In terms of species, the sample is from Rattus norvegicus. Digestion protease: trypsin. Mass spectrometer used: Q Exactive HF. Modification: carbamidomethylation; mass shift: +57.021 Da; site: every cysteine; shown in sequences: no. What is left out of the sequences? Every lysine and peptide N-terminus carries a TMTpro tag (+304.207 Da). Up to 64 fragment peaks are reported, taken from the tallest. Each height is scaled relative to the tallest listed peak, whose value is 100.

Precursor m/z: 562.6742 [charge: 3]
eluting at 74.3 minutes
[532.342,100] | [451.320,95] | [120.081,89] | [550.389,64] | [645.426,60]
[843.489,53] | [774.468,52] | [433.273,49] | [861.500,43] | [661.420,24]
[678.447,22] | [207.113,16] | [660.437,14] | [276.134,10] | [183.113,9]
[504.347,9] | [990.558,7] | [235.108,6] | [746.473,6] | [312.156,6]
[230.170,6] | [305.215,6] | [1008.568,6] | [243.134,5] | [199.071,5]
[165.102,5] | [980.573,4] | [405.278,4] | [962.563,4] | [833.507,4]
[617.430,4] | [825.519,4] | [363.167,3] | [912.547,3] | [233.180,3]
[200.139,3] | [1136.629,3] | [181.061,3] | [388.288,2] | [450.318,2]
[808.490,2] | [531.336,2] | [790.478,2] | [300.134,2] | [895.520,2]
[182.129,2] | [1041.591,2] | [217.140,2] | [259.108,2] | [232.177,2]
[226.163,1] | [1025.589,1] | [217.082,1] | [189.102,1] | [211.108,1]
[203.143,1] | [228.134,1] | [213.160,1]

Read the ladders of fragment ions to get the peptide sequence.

The precursor, m/z 562.6742 with charge state 3+, has neutral mass 1685.001 Da.

y ions: C-terminus first, starting mass water plus a proton (19.018):
y1 451.320: +432.302 = K(+304.21)
y2 550.389: +99.069 = V
y3 678.447: +128.058 = Q
y4 825.519: +147.072 = F
y5 912.547: +87.028 = S
y6 1041.591: +129.044 = E
Last y ion to MH+: 644.42 = an unassigned stretch

Starting from a proton (1.007), the b series reads from the N-terminus:
b1 433.273: +432.266 = Q with the terminal +304.21
b2 532.342: +99.069 = V
b3 645.426: +113.084 = L/I
b4 774.468: +129.042 = E
b5 861.500: +87.032 = S
b6 1008.568: +147.068 = F
b7 1136.629: +128.061 = Q
Remainder from the last b ion to MH+ minus water: 531.37 = a gap (could be K(+304.21) + V, in either order)

Record: peptide QVLESFQVK, matched; mass 1685.001 Da, calculated. The mass differences alone cannot distinguish L from I.

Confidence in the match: 99%
Annotation: immonium F at 120.081, ES-H2O internal at 199.071, QV-CO internal at 200.139, SF-CO internal at 207.113, VL internal at 213.160, ES internal at 217.082, y1(2+) at 226.163, QV internal at 228.134, SF internal at 235.108, LE internal at 243.134, FQ internal at 276.134, cleaved tag at 305.215, SFQ internal at 363.167, a1 at 405.278, b1 at 433.273, y1 at 451.320, a2 at 504.347, b2 at 532.342, y2 at 550.389, a3 at 617.430, b3 at 645.426, y3-H2O at 660.437, y3-NH3 at 661.420, y3 at 678.447, a4 at 746.473, b4 at 774.468, y4-NH3 at 808.490, y4 at 825.519, a5 at 833.507, b5-H2O at 843.489, b5 at 861.500, y5-NH3 at 895.520, y5 at 912.547, a6 at 980.573, b6-H2O at 990.558, b6 at 1008.568, y6 at 1041.591, b7 at 1136.629